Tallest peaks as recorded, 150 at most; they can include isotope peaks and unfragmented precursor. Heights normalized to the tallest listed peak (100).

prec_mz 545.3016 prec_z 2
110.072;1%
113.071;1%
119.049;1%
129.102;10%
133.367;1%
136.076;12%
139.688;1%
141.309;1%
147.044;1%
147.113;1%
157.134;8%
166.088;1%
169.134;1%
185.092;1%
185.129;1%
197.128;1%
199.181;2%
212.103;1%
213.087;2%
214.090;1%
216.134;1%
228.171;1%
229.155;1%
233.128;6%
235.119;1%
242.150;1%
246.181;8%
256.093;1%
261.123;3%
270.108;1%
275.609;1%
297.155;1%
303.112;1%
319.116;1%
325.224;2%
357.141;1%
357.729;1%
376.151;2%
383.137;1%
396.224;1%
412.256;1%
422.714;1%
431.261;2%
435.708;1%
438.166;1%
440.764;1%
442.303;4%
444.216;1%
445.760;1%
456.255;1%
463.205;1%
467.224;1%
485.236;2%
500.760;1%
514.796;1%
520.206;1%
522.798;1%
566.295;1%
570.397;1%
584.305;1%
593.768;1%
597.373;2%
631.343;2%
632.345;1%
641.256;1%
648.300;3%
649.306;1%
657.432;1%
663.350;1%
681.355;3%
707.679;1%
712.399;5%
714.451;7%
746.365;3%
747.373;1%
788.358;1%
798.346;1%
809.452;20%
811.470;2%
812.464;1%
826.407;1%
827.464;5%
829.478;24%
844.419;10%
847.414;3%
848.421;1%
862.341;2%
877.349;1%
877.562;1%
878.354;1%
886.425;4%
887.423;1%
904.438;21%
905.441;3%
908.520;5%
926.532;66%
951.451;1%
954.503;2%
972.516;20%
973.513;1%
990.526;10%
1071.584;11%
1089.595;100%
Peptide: YPDGSKPVKV
How sure: 0.99
Modified residues: none | Elemental formula: C50H80N12O15 | Precursor error: +1.9 ppm | Matched intensity: 68% | Source protein: Transgelin (TAGLN, Q01995) | Position in protein: 70-79 | Stretches of unproven order: P7-V8
Marked peaks: 136.076: imm(Y); 169.134: internal-PV-CO; 185.092: internal-PD-CO; 197.128: internal-PV; 213.087: internal-PD; 214.090: internal-PD isotope; 216.134: internal-SK; 228.171: y2-H2O+; 229.155: y2-NH3+; 233.128: a2+; 246.181: y2+; 261.123: b2+; 270.108: internal-PDG; 325.224: internal-KPV; 357.141: internal-PDGS; 357.729: y7++; 376.151: b3+; 412.256: internal-SKPV; 422.714: b8++; 442.303: y4+; 485.236: internal-PDGSK; 520.206: b5+; 570.397: y5+; 648.300: b6+; 649.306: b6+ isotope; 657.432: y6+; 714.451: y7+; 811.470: y8-H2O+; 826.407: b8-H2O+; 829.478: y8+; 844.419: b8+; 908.520: y9-H2O+; 926.532: y9+; 954.503: b9-H2O+; 972.516: b9+; 973.513: b9+ isotope; 1089.595: prec+
Looks chimeric with: ALGTDAEGQKV (2+), giving 185.129: b2+; 242.150: b3+; 431.261: y4+; 631.343: y6+; 746.365: y7+; 847.414: y8+; 904.438: y9+

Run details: The biological material was derived from Homo sapiens. Sample conditions: material: primary tumor tissue (rectum); clinical group: rectum adenocarcinoma; extract: HLA class I peptides (W6/32 immunoprecipitation). Data were acquired on peptides that had not been treated with a protease. Data acquired on Orbitrap Ascend.